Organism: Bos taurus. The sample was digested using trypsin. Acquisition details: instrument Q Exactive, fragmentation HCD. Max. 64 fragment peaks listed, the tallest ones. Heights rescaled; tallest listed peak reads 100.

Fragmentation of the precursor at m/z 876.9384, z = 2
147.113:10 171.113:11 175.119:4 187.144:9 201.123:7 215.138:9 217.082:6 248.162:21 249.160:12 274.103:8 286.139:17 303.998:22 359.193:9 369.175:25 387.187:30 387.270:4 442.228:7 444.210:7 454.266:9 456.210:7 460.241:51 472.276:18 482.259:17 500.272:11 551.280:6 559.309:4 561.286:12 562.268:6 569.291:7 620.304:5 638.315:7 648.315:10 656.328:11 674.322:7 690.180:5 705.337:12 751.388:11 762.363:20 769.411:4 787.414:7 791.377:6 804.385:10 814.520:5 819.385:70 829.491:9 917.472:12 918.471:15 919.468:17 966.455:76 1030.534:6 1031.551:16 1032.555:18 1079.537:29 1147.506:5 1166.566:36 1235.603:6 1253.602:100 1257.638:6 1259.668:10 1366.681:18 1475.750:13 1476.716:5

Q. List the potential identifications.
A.
* LGN[Deamidated]TISSLFGGGSTPDTK	0.98

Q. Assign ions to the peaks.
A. y1 at 147.113, b2 at 171.113, internal TI-CO at 187.144, internal IS at 201.123, internal TI at 215.138, internal N[Deamidated]T at 217.082, y2 at 248.162, internal GN[Deamidated]T at 274.103, b3 at 286.139, a4 at 359.193, b4-H2O at 369.175, b4 at 387.187, y4-H2O at 442.228, y4 at 460.241, a5 at 472.276, b5-H2O at 482.259, b5 at 500.272, y5 at 561.286, b6-H2O at 569.291, y6 at 648.315, b7-H2O at 656.328, y7 at 705.337, y8 at 762.363, b8-H2O at 769.411, b8 at 787.414, y9 at 819.385, b9-NH3 at 917.472, y10 at 966.455, y11 at 1079.537, y12 at 1166.566, y13-H2O at 1235.603, y13 at 1253.602, y14 at 1366.681

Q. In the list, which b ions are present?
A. b2, b3, b4, b5 and b8.